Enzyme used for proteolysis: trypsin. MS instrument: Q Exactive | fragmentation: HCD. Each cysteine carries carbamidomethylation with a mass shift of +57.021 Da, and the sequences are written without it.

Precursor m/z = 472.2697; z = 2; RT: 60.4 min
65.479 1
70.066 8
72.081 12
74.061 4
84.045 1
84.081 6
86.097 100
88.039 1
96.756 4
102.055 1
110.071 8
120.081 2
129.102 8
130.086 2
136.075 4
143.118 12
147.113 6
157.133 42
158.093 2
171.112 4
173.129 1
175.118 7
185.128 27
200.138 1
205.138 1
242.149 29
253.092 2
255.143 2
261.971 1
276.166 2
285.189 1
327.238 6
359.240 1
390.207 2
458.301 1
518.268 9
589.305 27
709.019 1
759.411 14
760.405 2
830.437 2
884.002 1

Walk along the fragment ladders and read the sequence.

The precursor sits at m/z 472.2697 with charge 2+, so the neutral mass is 942.525 Da.

Series: y; read from: C-terminus; start: water plus a proton (19.018):
y1 175.118: +156.100 = R
y2 276.166: +101.048 = T
y3 390.207: +114.041 = N
y4 518.268: +128.061 = Q
y5 589.305: +71.037 = A
y7 759.411: +170.106 = tentatively A + V, or G + L/I, order unknown
y8 830.437: +71.026 = A
What is left from the last y ion to MH+: 113.10 = L/I

b series from the N-terminal end, starting value H+ (1.007):
b2 185.128: +184.121 = tentatively A + L/I, order unknown
b3 242.149: +57.021 = G

Between the cleavages of b 242.149 and y 589.305, by the precursor mass: 113.09 = L/I

LAGLAQNTR is the matched peptide, and its calculated mass is 942.525 Da. The ladders do not distinguish L from I.

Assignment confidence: near certain
Identified fragments: 86.097 -> L/I immonium, 157.133 -> a2, 242.149 -> b3, 185.128 -> b2, 589.305 -> y5, 759.411 -> y7, 143.118 -> int(GL-CO), 518.268 -> y4, 175.118 -> y1, 74.061 -> T immonium, 171.112 -> int(GL), 390.207 -> y3, 158.093 -> y1-NH3, 276.166 -> y2, 830.437 -> y8, 84.045 -> Q-NH3 immonium